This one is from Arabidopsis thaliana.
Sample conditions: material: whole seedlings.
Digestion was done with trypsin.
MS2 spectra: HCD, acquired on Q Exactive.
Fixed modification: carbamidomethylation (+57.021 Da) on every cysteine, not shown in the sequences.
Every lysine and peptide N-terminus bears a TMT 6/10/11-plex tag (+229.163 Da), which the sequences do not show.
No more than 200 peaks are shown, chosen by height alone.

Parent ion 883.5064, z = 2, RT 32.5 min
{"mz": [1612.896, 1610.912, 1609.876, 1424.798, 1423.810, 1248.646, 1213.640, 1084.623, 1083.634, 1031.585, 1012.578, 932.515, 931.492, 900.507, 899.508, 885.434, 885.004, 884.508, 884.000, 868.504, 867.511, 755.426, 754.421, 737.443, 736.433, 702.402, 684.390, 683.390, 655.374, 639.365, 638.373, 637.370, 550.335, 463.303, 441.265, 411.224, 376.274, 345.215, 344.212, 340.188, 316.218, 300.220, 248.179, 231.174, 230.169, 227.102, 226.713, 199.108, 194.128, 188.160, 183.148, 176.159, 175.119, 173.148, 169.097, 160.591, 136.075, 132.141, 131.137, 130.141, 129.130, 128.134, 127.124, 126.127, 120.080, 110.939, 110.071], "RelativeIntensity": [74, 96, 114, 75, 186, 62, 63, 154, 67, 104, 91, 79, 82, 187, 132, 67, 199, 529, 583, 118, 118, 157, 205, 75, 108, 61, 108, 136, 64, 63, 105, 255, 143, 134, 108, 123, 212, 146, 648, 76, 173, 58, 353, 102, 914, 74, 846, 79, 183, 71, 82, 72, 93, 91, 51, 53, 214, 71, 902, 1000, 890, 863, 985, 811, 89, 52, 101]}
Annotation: 376.274 y(1); 463.303 y(2); 550.335 y(3); 637.370 y(4); 736.433 y(5); 899.508 y(6); 1012.578 y(7); 1083.634 y(8); 344.212 b(1); 441.265 b(2); 683.390 b(4); 754.421 b(5); 867.511 b(6); 316.218 a(1); 340.188 int. PIE; 411.224 int. PIEA; 136.075 imm Y; 230.169 whole tag; 126.127 reporter; 127.124 reporter; 128.134 reporter; 129.130 reporter; 130.141 reporter; 131.137 reporter; 132.141 reporter isotope; 231.174 whole tag isotope; 345.215 b(1) isotope; 638.373 y(4) isotope; 684.390 b(4) isotope; 737.443 y(5) isotope; 755.426 b(5) isotope; 868.504 b(6) isotope
Ranked matches: {"NPIEAIYVSSSK": "99%"}
Modifications: only the fixed ones; Elemental formula: C74[13C]8H134N16[15N]2O24; Calculated mass: 1765.0027 Da; Explained intensity: 66%; Bond coverage: 10 of 11; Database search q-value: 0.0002; Observed mass: 1764.998 Da; Stretches of unproven order: I3-E4